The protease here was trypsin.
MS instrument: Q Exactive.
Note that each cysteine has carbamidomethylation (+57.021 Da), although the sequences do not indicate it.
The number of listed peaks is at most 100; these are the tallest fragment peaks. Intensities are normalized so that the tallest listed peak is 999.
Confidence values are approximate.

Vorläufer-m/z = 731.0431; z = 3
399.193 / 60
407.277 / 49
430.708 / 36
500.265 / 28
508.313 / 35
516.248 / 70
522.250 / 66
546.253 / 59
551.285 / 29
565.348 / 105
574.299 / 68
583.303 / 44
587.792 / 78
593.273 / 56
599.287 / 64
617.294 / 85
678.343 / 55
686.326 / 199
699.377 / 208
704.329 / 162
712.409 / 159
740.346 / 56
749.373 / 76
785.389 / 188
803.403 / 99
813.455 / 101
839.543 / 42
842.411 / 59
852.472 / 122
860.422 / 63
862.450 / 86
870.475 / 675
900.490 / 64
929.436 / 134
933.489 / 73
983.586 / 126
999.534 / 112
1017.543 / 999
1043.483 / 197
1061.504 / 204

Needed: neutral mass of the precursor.
Mass (neutral) 2190.107 Da, computed as (m/z − 1.00728) × 3.

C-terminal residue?
Lysine, i.e. K.

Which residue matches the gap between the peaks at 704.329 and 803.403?
Measured gap 99.074 versus residue mass 99.068: a match to valine (V).

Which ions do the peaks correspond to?
m/z 508.313: y4
m/z 565.348: y5 +G
m/z 712.409: y6 +F
m/z 813.455: y7 +T
m/z 870.475: y8 +G
m/z 1017.543: y9 +F
m/z 399.193: b4
m/z 546.253: b5 +F
m/z 617.294: b6 +A
m/z 704.329: b7 +S
m/z 803.403: b8 +V
m/z 860.422: b9 +G
m/z 1061.504: b11 +SN
m/z 852.472: y8-H2O
m/z 999.534: y9-H2O
m/z 500.265: y9-H2O++
m/z 599.287: b6-H2O
m/z 686.326: b7-H2O
m/z 785.389: b8-H2O
m/z 842.411: b9-H2O
m/z 929.436: b10-H2O
m/z 1043.483: b11-H2O
m/z 516.248: internal PAEFA

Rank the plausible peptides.
TPAEFASVGSNIFGTFGTFLK - secure

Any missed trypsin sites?
None.

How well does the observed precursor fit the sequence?
Theoretical m/z = 731.0405, thus error = +3.5 ppm.